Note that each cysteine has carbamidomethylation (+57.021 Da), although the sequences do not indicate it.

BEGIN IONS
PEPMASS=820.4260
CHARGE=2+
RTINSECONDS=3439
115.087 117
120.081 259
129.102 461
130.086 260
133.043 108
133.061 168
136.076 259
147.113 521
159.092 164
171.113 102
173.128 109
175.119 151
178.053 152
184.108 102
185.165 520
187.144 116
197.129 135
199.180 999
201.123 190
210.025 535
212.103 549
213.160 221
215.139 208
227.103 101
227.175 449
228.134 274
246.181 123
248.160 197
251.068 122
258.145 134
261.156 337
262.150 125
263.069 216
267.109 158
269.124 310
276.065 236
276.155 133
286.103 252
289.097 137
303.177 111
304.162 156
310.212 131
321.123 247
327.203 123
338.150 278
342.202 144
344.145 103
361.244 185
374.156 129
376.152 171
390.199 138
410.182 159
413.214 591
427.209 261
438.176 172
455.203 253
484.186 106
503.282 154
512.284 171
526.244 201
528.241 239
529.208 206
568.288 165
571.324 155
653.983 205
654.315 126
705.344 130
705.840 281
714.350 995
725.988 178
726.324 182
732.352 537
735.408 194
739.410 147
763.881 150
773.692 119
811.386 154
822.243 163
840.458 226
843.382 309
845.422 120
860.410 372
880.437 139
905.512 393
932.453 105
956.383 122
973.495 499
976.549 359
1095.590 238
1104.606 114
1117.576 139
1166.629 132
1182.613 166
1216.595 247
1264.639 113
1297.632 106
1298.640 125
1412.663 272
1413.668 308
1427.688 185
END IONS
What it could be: {"IVPNGWIQGGDIEGGK": 0.99}
Modifications: none
Elemental formula: C73H114N20O23
Precursor error: +0.5 ppm
Intensity explained: 32%
Bond coverage: 11 of 15
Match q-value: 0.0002
Organism: Porites lobata
Neutral mass: 1638.837 Da
Order taken from the database: G5-W6, G9-D11
Labelled peaks:
  714.350 y14++
  732.352 y8
  147.113 y1
  185.165 a2
  973.495 y10
  129.102 y1-H2O
  860.410 y9
  261.156 y3
  269.124 int. PNG
  843.382 y9-NH3
  705.840 y14-NH3++
  130.086 y1-NH3
  455.203 int. PNGW
  1216.595 y12
  213.160 b2
  1427.688 y14
  568.288 int. PNGWI
  159.092 Imm-W
  503.282 y5
  763.881 y15++
  390.199 y4
  310.212 b3
  705.344 y14-H2O++

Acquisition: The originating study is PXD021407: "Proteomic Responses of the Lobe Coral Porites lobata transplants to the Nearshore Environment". Sample source (organism): Porites lobata. Sample details: material: coral fragment; extract: host S9 post-mitochondrial protein fraction, tryptic digest. Digested with trypsin. Fragmentation: HCD; instrument: Q Exactive.